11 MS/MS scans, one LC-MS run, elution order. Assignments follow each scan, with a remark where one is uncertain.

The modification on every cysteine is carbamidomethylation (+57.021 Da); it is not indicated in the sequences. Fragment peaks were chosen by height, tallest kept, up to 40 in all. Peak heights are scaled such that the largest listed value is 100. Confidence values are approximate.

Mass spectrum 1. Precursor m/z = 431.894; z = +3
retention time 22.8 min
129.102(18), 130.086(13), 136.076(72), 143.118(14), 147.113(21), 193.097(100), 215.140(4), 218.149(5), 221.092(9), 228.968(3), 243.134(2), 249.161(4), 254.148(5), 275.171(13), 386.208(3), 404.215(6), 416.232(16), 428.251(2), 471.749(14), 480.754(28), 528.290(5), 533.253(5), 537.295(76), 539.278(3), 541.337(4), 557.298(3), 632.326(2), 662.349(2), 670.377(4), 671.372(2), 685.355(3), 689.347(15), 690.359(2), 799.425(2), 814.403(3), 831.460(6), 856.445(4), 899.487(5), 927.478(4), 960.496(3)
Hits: {"GYIEKGIEEGAK": "99%"}
Formula: C57H92N14O20
Monoisotopic mass: 1292.6612 Da
Share of listed intensity explained: 84%
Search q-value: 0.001
Neutral mass: 1292.660 Da
Order taken from the database: G1-Y2, K5-I7
Fragment annotation: 193.097 [a2], 537.295 [y10++], 136.076 [Y immonium], 480.754 [y9++], 147.113 [y1], 129.102 [y1-H2O], 416.232 [y8++], 471.749 [y9-H2O++], 130.086 [y1-NH3], 275.171 [y3], 221.092 [b2], 404.215 [y4], 831.460 [y8], 218.149 [y2], 528.290 [y10-H2O++], 533.253 [y5], 215.140 [int IE-CO], 685.355 [y7-H2O], 386.208 [y4-H2O], 960.496 [y9], 428.251 [int IEKG], 243.134 [int IE]

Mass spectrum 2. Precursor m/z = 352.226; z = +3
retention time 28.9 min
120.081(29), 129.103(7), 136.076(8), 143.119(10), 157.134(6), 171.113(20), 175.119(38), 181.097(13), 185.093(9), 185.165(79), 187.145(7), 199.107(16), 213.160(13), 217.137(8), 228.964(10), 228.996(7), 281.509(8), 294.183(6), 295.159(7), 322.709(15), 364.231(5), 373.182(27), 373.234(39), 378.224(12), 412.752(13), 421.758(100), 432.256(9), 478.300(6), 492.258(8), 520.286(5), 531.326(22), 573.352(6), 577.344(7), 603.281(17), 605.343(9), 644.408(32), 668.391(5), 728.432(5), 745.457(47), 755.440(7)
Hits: {"VLPTLVK(+14.02)DR": "55%", "VLPTLVKD(+14.02)R": "35%"}
Positional isomers that this scan does not fully resolve.
Neutral mass: 1053.656 Da
Fragment annotation (best match): 421.758 [y7++], 185.165 [a2], 745.457 [y6], 373.234 [y6++], 175.119 [y1], 644.408 [y5], 531.326 [y4], 171.113 [int PT-CO], 199.107 [int PT], 322.709 [y5++], 213.160 [b2], 181.097 [int PT-H2O], 412.752 [y7-H2O++], 432.256 [y3], 281.509 [y7+++], 478.300 [y8++], 728.432 [y6-NH3], 364.231 [y6-H2O++]

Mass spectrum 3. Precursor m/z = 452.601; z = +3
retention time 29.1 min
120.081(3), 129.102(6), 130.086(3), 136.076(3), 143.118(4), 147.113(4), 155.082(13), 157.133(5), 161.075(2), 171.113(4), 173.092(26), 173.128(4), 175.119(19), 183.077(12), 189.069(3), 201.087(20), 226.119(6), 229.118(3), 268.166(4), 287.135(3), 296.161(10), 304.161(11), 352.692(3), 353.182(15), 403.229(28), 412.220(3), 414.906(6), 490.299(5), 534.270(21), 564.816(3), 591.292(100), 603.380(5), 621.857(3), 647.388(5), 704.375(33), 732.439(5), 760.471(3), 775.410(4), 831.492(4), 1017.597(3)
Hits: {"IPQSVVELSK(+14.02)NK": "40%", "something unlisted": "60%"}
Neutral mass: 1354.781 Da
Fragment annotation: 129.102 [y1-H2O], 414.906 [y11+++], 490.299 [y4], 603.380 [y5], 147.113 [y1], 831.492 [y7], 1017.597 [y9], 621.857 [y11++], 564.816 [y10-NH3++], 130.086 [y1-NH3]

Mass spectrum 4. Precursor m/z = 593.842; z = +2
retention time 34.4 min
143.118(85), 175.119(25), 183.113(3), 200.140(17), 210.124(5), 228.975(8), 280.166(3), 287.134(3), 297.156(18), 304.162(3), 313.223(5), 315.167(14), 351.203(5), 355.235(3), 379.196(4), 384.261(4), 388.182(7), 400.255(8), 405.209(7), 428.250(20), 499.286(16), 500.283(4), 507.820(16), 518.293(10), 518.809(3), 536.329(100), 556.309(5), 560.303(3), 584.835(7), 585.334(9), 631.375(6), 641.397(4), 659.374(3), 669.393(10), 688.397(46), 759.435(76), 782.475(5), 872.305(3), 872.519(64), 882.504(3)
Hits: not identified
Neutral mass: 1185.669 Da

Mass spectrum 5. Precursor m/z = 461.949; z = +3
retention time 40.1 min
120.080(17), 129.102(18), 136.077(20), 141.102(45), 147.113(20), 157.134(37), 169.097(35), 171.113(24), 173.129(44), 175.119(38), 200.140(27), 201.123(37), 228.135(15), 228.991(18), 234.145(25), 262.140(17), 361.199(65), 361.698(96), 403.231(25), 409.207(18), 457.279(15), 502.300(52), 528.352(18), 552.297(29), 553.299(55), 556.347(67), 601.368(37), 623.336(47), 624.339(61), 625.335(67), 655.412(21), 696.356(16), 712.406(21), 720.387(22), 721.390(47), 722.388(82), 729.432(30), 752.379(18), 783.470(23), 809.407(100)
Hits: {"K(+14.02)GGLSVVQVVVER": "60%", "something unlisted": "40%"}
Neutral mass: 1382.825 Da
Fragment annotation: 556.347 [b6], 502.300 [y4], 175.119 [y1], 601.368 [y5], 729.432 [y6], 200.140 [b2], 403.231 [y3], 783.470 [b8], 655.412 [b7], 712.406 [y6-NH3], 528.352 [a6], 120.080 [b3-H2O++], 457.279 [b5], 228.135 [int GGL]

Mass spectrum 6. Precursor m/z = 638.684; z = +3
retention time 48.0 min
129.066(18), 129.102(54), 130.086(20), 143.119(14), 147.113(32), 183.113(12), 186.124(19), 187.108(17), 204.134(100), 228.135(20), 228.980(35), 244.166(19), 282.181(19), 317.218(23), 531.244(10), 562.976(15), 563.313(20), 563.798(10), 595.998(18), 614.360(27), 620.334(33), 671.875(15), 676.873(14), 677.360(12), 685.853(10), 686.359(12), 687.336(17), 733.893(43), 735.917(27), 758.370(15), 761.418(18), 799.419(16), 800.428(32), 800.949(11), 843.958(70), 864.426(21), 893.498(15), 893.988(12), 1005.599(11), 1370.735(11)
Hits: {"GAVSEKDAPK(+14.02)ELLNMIGK": "65%", "GAVSEKDAPKE(+14.02)LLNMIGK": "25%"}
Positional isomers that this scan does not fully resolve.
Neutral mass: 1913.030 Da
Fragment annotation (best match): 204.134 [y2], 843.958 [y15++], 129.102 [y1-H2O], 733.893 [b14++], 620.334 [b12++], 147.113 [y1], 735.917 [y13++], 614.360 [y11++], 317.218 [y3], 228.135 [b3], 130.086 [y1-NH3], 563.313 [y15+++ isotope], 186.124 [y2-H2O], 595.998 [y16+++], 129.066 [b2], 187.108 [y2-NH3], 687.336 [b7], 799.419 [b15++], 562.976 [y15+++], 893.498 [y16++], 671.875 [y12++], 758.370 [b8], 676.873 [b13++], 563.798 [b11++]

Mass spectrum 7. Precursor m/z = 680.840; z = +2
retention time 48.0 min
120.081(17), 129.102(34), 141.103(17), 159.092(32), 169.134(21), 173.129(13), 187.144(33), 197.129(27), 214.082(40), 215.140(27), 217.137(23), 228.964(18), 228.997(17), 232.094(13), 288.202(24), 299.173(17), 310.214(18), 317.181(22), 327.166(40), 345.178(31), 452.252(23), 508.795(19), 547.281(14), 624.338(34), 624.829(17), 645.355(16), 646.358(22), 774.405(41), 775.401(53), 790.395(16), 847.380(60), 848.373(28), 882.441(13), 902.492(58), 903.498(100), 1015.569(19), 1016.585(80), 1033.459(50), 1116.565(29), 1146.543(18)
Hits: {"LTLWGN(+0.98)QGDEVK": "50%", "LTLWGNQ(+0.98)GDEVK": "40%"}
Positional isomers that this scan does not fully resolve.
Neutral mass: 1359.665 Da
Fragment annotation (best match): 847.380 [y8], 1033.459 [y9], 129.102 [y1-H2O], 187.144 [a2], 159.092 [W immonium], 215.140 [b2], 197.129 [b2-H2O], 310.214 [b3-H2O], 1146.543 [y10]

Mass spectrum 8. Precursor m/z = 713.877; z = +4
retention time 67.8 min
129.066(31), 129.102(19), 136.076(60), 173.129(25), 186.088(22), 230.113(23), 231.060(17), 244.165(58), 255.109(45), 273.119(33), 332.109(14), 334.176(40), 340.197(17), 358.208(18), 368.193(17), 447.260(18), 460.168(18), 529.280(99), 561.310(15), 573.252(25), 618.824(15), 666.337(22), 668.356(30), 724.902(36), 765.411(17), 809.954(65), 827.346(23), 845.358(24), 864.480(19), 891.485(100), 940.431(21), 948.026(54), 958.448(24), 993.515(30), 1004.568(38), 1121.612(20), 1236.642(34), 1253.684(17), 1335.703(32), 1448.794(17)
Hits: {"AGGSIN(+0.98)DTQLIYGIIVDKEVVHPGMPK": "65%", "AGGSINDTQ(+0.98)LIYGIIVDKEVVHPGMPK": "25%"}
Positional isomers that this scan does not fully resolve.
Neutral mass: 2851.479 Da
Fragment annotation (best match): 891.485 [y16++], 529.280 [y5], 809.954 [y15++], 136.076 [Y immonium], 244.165 [y2], 948.026 [y17++], 255.109 [b4-H2O], 334.176 [int IYG], 1004.568 [y18++], 724.902 [y13++], 1236.642 [y11], 273.119 [b4], 1335.703 [y12], 129.066 [b2], 668.356 [y12++], 993.515 [y9], 845.358 [b9], 958.448 [b10], 230.113 [int TQ], 827.346 [b9-H2O], 666.337 [y6], 186.088 [b3], 940.431 [b10-H2O], 1121.612 [y10], 864.480 [y8], 129.102 [y1-H2O], 460.168 [int N(+0.98)DTQ], 447.260 [int LIYG], 1448.794 [y13], 231.060 [int N(+0.98)D], 368.193 [b5-H2O], 765.411 [y7], 561.310 [y10++], 618.824 [y11++], 332.109 [int N(+0.98)DT]

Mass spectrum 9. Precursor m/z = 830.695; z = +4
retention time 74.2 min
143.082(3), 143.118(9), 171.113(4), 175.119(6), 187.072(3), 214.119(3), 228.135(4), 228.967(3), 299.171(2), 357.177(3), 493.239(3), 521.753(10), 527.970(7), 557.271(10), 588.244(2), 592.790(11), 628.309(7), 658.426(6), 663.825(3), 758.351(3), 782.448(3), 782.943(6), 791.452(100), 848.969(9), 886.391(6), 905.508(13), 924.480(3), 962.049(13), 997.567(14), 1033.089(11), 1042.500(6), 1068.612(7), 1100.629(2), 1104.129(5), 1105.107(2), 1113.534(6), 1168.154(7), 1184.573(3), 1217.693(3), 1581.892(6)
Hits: {"GIGEACGLQVGAAAAAILDPGQGK(+14.02)DVLDEVIK(+14.02)R": "60%", "GIGEACGLQVGAAAAAILDPGQGK(+14.02)DVLDE(+14.02)VIKR": "20%", "something unlisted": "20%"}
Positional isomers that this scan does not fully resolve.
Neutral mass: 3318.751 Da
Fragment annotation (best match): 791.452 [y14++], 997.567 [y18++], 905.508 [y16++], 962.049 [y17++], 1033.089 [y19++], 143.118 [a2], 848.969 [y15++], 527.970 [y14+++], 1168.154 [y23++], 1068.612 [y20++], 658.426 [y5], 782.943 [y14-NH3++], 1042.500 [b11], 1113.534 [b12], 1581.892 [y14], 175.119 [y1], 1104.129 [y21++], 228.135 [b3], 171.113 [b2], 187.072 [int GE], 1184.573 [b13], 214.119 [int AAA], 782.448 [y14-H2O++], 143.082 [int AA], 357.177 [b4], 758.351 [b8], 1217.693 [y24++], 588.244 [b6], 299.171 [int GLQ], 1100.629 [y9]

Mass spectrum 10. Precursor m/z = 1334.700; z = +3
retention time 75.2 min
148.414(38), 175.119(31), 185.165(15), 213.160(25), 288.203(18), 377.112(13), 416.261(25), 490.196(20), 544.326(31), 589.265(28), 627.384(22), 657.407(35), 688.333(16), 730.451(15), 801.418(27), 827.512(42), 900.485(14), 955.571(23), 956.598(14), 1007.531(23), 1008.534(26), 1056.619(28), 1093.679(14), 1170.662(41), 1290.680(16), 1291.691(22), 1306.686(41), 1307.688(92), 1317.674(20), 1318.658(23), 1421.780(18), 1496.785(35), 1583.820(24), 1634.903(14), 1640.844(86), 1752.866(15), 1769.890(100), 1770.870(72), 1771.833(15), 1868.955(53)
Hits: no reliable match
Neutral mass: 4001.078 Da

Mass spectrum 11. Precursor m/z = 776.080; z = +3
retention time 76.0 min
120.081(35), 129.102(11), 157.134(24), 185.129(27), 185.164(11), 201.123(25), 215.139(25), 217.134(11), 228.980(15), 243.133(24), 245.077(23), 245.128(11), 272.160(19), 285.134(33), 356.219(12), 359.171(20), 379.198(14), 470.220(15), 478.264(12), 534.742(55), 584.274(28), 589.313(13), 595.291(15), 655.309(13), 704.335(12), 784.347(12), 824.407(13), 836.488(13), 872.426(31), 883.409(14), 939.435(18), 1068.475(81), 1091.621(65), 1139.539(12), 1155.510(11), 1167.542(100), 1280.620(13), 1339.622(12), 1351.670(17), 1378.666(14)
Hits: {"EPLGVVGAILPFNFPAN(+0.98)SFAHK": "55%", "something unlisted": "45%"}
Neutral mass: 2325.218 Da
Fragment annotation: 120.081 [F immonium], 872.426 [y8], 243.133 [y4-NH3++], 379.198 [b4-H2O], 836.488 [b9], 1280.620 [y11], 589.313 [y5], 478.264 [b5-H2O], 704.335 [y6], 129.102 [y1-H2O]

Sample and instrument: The sample: organism: Metallosphaera javensis; material: whole cells; treatment: none (host monoculture). For digestion, trypsin was used. Instrument: Orbitrap Exploris 480, HCD.